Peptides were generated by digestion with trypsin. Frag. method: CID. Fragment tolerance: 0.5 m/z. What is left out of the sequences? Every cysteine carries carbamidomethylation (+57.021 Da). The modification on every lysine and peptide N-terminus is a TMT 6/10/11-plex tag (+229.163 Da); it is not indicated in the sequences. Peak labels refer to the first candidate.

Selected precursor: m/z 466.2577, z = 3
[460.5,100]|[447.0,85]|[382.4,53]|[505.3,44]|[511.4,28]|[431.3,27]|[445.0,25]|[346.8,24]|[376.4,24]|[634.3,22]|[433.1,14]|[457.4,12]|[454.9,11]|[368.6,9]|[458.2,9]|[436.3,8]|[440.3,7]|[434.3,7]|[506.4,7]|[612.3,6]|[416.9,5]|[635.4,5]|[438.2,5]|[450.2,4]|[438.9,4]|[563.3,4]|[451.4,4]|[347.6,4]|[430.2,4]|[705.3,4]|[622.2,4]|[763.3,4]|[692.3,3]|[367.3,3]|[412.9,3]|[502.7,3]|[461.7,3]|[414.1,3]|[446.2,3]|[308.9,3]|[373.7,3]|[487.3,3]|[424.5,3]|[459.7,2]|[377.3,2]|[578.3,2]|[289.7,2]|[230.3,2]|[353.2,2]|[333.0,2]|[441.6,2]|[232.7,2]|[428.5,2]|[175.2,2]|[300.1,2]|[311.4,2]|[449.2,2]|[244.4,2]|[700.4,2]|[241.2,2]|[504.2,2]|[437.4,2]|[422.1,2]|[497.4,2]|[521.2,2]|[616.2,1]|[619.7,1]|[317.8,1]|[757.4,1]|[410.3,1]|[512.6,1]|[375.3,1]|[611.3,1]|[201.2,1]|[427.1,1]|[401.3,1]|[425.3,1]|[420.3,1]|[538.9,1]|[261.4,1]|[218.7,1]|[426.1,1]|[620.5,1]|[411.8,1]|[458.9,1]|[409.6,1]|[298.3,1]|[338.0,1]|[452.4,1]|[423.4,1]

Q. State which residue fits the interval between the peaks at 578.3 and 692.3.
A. The gap comes to 114.0. The residue that fits is asparagine (N), residue mass 114.0.

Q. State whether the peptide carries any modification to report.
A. The answer is no.

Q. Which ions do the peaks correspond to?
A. 289.7 = b4++; 346.8 = b5++; 353.2 = y4++; 376.4 = y1; 377.3 = y1 M+1; 382.4 = b6++; 436.3 = a2; 447.0 = b7++; 460.5 = parent-H2O+++; 487.3 = y2-H2O; 505.3 = y2; 506.4 = y2 M+1; 511.4 = b8++; 578.3 = b4; 634.3 = y3; 635.4 = y3 M+1; 692.3 = b5; 705.3 = y4; 763.3 = b6

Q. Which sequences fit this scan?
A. PHGGNAEEK (99%)

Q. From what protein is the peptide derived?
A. Msx2-interacting protein (Spen, Q62504), residues 1165 to 1173.

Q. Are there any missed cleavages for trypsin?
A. The peptide contains none.

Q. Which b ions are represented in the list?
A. b4, b5, b6, b7 and b8.

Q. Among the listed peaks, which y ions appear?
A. y1, y2, y3 and y4.